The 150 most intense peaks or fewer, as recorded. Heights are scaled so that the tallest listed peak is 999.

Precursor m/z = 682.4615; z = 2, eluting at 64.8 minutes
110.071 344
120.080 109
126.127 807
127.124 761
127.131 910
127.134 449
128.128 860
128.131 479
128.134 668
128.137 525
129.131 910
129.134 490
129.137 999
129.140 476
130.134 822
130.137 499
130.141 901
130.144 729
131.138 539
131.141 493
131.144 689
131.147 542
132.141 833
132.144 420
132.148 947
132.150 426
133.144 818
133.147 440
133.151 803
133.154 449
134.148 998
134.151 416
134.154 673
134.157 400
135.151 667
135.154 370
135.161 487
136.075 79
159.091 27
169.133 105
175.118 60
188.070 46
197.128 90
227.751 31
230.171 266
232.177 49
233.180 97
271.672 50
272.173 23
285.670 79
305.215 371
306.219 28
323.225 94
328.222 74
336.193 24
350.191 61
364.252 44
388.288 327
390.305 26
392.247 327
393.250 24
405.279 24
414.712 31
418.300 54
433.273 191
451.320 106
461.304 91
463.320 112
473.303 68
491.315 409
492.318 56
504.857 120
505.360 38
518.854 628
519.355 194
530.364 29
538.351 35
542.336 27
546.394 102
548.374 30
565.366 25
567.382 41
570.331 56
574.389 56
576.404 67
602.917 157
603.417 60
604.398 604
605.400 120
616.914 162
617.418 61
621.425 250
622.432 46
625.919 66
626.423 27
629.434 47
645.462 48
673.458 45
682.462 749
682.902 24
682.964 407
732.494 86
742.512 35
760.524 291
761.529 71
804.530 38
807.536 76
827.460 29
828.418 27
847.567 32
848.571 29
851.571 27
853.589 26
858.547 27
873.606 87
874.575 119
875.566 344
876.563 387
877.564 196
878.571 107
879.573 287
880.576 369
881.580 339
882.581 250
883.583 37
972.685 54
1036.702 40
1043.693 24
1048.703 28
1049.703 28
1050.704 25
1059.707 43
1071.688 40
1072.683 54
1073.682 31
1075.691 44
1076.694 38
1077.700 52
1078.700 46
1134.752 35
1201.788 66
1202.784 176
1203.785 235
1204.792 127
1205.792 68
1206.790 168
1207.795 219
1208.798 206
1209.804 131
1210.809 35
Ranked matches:
  [TMTpro]-SVLK[TMTpro]PVL (95%)
Mods: a TMTpro tag on the N-terminus and a TMTpro tag on K4
Chemical formula: C52[13C]14H116N10[15N]4O15
Monoisotopic mass: 1362.9096 Da
Share of listed intensity explained: 77%
Cleavages seen: 6 of 6
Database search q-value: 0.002
Species: Homo sapiens
Order not shown by the fragments: none
Interpreted peaks: y3 at 328.222, y4 at 760.524, y5 at 873.606, y6 at 972.685, b1 at 392.247, b2 at 491.315, b3 at 604.398, b4 at 1036.702, b4(2+) at 518.854, b5(2+) at 567.382, b6(2+) at 616.914, y4-H2O at 742.512, b2-H2O at 473.303, a1 at 364.252, a2 at 463.320, a3 at 576.404, prec-H2O(2+) at 673.458, prec(2+) at 682.462, K[TMTpro]PV internal at 629.434, VLK[TMTpro] internal at 645.462, tag ion at 305.215, reporter at 126.127, reporter at 127.124, reporter at 127.131, reporter at 127.134, reporter at 128.128, reporter at 128.131, reporter at 128.134, reporter at 128.137, reporter at 129.131, reporter at 129.134, reporter at 129.137, reporter at 129.140, reporter at 130.134, reporter at 130.137, reporter at 130.141, reporter at 130.144, reporter at 131.138, reporter at 131.141, reporter at 131.144, reporter at 131.147, reporter at 132.141, reporter at 132.144, reporter at 132.148, reporter at 132.150, reporter at 133.144, reporter at 133.147, reporter at 133.151, reporter at 133.154, reporter at 134.148, reporter at 134.151, reporter at 134.154, reporter at 134.157, reporter at 135.151, reporter at 135.154, reporter at 135.161, tag ion iso1 at 306.219, b1 iso1 at 393.250, b2 iso1 at 492.318, b4(2+) iso1 at 519.355, b3 iso1 at 605.400, b6(2+) iso1 at 617.418, prec(2+) iso1 at 682.964, y4 iso1 at 761.529

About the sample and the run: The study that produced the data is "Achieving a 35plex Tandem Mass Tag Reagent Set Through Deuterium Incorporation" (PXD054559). Organism(s): Homo sapiens. Recorded for this sample: material: cells. The protease used was trypsin. The fragmentation method was HCD.